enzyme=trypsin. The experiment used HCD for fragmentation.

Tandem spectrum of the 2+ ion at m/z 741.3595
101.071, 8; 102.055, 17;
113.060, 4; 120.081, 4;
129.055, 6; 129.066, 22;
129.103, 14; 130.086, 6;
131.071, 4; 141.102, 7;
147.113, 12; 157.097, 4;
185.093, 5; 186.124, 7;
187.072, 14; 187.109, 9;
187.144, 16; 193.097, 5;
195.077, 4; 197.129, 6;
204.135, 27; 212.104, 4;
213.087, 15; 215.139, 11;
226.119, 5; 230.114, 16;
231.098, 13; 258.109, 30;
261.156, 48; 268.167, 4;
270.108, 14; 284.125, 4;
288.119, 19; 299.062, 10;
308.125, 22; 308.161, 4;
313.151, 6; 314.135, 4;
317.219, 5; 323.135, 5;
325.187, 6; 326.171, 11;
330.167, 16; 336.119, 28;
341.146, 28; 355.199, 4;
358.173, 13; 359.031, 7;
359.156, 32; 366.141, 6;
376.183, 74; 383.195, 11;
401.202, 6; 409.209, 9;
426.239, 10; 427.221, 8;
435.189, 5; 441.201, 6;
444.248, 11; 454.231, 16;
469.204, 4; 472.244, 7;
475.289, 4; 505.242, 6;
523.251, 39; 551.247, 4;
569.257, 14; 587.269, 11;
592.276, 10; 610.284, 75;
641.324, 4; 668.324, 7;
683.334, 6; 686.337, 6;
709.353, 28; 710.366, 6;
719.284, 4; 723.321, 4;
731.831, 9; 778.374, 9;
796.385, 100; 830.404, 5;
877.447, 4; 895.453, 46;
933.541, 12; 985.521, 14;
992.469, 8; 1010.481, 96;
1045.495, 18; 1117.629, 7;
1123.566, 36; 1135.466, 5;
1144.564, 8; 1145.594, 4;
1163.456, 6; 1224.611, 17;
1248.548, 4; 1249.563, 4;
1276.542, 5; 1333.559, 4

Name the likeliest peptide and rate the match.
AGETLDVSVSFN(deam)GGK
Match confidence: 99%
Competing matches: -

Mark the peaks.
y1 (147.113); y2 (204.135); y3 (261.156); y4 (376.183); y5 (523.251); y6 (610.284); y7 (709.353); y8 (796.385); y9 (895.453); y10 (1010.481); y11 (1123.566); y12 (1224.611); b2 (129.066); b3 (258.109); b4 (359.156); b5 (472.244); b6 (587.269); b7 (686.337); y1-H2O (129.103); y1-NH3 (130.086); y2-H2O (186.124); y2-NH3 (187.109); y4-H2O (358.173); y6-H2O (592.276); y8-H2O (778.374); y9-H2O (877.447); y10-H2O (992.469); b4-H2O (341.146); b5-H2O (454.231); b6-H2O (569.257); b7-H2O (668.324); a2 (101.071); a3 (230.114); a5 (444.248); int(GE) (187.072); int(TL-CO) (187.144); int(TL-H2O) (197.129); int(ET-H2O) (213.087); int(TL) (215.139); int(ET) (231.098); int(GET-H2O) (270.108); int(GET) (288.119); int(TLD) (330.167); int(GETL) (401.202); immonium E (102.055); immonium F (120.081)

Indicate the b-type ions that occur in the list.
b2, b3, b4, b5, b6 and b7.